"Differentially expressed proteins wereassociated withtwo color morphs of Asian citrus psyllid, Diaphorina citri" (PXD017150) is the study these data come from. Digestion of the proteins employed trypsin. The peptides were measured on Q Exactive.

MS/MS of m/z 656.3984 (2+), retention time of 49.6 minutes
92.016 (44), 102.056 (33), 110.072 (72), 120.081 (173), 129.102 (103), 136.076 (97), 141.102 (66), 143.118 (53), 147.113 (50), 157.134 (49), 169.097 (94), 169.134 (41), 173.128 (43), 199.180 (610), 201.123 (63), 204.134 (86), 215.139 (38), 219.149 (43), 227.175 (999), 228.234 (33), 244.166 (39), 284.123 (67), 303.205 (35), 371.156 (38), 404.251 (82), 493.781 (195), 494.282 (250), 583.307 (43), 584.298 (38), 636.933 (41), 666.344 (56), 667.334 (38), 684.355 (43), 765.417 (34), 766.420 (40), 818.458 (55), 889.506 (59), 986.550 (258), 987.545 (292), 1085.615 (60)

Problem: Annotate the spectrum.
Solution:
y1 +K 147.11
y2 +G 204.13
y3 +V 303.21
y4 +T 404.25
y8 818.46
y9 +A 889.51
y10 +P 986.55
y10²⁺ 493.78
y11 +V 1085.62
b2 +IL 227.18
y1-H2O 129.10
a2 199.18
internal PA-CO 141.10
internal PA 169.10
internal SL-CO 173.13
internal SL 201.12
internal PAD 284.12
internal PADS 371.16
internal PADSLV 583.31
y10+i 987.55

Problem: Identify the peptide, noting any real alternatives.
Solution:
* ILVPADSLVTVGK (confidence 99%)

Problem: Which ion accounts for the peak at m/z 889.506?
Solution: m/z 889.506, ion y9, the last 9 residues (ADSLVTVGK), charge 1+.

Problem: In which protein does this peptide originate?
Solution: Dihydrolipoamide acetyltransferase component of pyruvate dehydrogenase complex (LOC108251815, A0A1S3DSM7), residues 330 to 342 (other genes whose proteins hold it: 1).

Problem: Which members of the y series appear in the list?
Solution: y1, y2, y3, y4, y8, y9, y10 and y11.

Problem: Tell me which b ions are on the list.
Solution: b2.